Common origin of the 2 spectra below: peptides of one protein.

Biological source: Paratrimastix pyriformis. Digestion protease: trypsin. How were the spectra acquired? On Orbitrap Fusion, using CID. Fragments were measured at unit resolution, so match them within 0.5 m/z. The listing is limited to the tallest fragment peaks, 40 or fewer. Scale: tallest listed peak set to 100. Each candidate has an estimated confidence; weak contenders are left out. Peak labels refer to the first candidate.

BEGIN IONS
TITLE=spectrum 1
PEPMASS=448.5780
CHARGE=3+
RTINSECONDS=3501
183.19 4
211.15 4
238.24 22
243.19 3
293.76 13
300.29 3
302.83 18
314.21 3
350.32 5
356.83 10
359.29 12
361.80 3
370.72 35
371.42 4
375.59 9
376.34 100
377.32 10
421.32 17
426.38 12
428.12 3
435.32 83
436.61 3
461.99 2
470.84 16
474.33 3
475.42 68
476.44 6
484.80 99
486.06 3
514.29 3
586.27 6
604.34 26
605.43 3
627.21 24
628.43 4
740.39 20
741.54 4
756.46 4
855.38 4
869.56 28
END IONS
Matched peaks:
* 376.34 = y1
* 484.80 = b8^2
* 435.32 = b7^2
* 475.42 = y2
* 370.72 = b6^2
* 869.56 = b7
* 604.34 = y3
* 627.21 = b5
* 238.24 = y2^2
* 740.39 = b6
* 302.83 = y3^2
* 426.38 = b7-H2O^2
* 359.29 = y4^2 or y1-NH3
* 377.32 = y1 isotope
* 476.44 = y2 isotope
* 350.32 = y4-H2O^2
* 741.54 = b6 isotope
* 514.29 = b4
* 361.80 = b6-H2O^2
* 314.21 = b5^2
* 605.43 = y3 isotope
Match: SHC[Carbamidomethyl]EILEVK[TMT6plex]
ID confidence: almost certain, 99%

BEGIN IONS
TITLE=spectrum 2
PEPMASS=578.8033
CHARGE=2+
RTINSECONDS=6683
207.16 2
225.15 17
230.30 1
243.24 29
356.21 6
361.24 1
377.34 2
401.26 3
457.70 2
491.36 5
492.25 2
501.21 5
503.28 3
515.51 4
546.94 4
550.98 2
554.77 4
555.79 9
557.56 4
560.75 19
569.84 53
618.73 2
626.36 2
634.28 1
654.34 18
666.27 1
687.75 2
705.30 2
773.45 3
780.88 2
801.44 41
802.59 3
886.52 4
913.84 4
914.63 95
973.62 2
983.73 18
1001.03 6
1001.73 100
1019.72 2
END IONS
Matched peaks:
* 1001.73 = b6
* 914.63 = b5
* 569.84 = prec-H2O^2
* 801.44 = b4
* 243.24 = y2
* 654.34 = b3
* 983.73 = b6-H2O
* 225.15 = y2-H2O
* 356.21 = y3
* 491.36 = b2
* 886.52 = a5
* 773.45 = a4
* 503.28 = y4
* 802.59 = b4 isotope
* 973.62 = a6
* 377.34 = b1
* 626.36 = a3
Match: [TMT6plex]-FNYFLSH
ID confidence: almost certain, 99%

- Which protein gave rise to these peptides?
  60S ribosomal protein L18a (PAPYR_6973, A0ABQ8UL49).

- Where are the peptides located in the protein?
  FNYFLSH (39-45), SHCEILEVK (52-60).

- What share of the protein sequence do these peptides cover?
  9% of the protein: 16 of 174 residues.